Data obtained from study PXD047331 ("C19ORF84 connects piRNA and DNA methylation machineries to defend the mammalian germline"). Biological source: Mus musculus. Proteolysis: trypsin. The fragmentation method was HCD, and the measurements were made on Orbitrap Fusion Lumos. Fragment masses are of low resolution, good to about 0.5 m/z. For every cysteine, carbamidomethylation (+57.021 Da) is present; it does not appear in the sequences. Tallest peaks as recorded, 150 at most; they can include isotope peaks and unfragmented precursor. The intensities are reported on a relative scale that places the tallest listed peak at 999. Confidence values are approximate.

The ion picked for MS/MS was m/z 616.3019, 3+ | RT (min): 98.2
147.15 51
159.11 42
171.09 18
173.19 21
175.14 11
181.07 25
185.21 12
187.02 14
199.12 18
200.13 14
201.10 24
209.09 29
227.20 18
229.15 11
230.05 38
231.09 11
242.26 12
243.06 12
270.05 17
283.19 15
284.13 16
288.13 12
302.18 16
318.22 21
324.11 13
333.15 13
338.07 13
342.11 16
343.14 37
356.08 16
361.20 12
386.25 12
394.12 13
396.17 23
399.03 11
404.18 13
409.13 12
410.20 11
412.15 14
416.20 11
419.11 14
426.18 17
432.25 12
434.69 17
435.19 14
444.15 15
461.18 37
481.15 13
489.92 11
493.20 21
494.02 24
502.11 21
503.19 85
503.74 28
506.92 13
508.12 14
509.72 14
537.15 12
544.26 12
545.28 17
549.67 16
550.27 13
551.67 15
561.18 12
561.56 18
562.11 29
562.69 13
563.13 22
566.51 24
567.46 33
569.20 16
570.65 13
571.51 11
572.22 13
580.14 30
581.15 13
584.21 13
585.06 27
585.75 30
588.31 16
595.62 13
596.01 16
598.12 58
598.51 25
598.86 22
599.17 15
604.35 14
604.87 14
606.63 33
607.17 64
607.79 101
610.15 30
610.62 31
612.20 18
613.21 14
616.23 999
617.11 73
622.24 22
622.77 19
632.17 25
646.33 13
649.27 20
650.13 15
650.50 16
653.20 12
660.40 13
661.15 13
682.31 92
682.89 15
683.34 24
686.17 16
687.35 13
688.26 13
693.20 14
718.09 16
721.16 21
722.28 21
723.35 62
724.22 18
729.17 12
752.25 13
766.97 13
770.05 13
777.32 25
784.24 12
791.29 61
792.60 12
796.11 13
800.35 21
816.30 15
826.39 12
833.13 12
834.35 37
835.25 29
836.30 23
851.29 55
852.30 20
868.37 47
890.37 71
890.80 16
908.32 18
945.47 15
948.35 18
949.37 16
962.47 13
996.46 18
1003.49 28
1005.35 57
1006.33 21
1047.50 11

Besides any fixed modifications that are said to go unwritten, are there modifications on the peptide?
No, none to report.

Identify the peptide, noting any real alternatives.
1. RPTVLDWQQTECWK - almost certain

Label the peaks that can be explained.
147.15 y1, 333.15 y2, 493.20 y3, 622.24 y4, 723.35 y5, 851.29 y6, 567.46 b5, 682.31 b6, 868.37 b7, 996.46 b8, 610.62 p-H2O+++, 159.11 immonium W, 724.22 y5 isotope, 852.30 y6 isotope

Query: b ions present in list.
b5, b6, b7 and b8.